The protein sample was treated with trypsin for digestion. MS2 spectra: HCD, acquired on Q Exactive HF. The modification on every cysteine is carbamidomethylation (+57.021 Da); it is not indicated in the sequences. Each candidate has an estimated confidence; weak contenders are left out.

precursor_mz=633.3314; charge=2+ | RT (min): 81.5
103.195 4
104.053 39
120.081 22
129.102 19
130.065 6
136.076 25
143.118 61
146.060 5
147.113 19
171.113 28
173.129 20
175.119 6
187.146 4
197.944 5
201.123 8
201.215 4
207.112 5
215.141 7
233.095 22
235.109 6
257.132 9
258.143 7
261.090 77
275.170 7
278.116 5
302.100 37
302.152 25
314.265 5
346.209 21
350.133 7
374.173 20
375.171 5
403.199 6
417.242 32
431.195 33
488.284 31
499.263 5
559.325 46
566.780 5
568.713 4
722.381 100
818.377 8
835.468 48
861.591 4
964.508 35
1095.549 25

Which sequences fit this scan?
GIMEIYAAAAQK
How sure: secure, 99%

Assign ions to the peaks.
104.053 imm. M
129.102 y1-H2O+
136.076 imm. Y
143.118 a2+
147.113 y1+
171.113 b2+
207.112 internal YA-CO
233.095 internal ME-CO
235.109 internal YA
258.143 y2-NH3+
261.090 internal ME
275.170 y2+
302.152 b3+
346.209 y3+
374.173 internal IME
403.199 a4+
417.242 y4+
431.195 b4+
488.284 y5+
559.325 y6+
722.381 y7+
835.468 y8+
964.508 y9+
1095.549 y10+

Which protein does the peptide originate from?
L-lactate oxidase (BSQ50_08940, A0A3S6QX98, Liquorilactobacillus nagelii), residues 209 to 220; it is shared, with other genes numbering 1.

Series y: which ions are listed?
y1, y2, y3, y4, y5, y6, y7, y8, y9 and y10.

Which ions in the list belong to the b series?
b2, b3 and b4.

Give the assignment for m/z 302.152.
Assignment for m/z 302.152: b3+, i.e. the first 3 residues (GIM), charge 1+.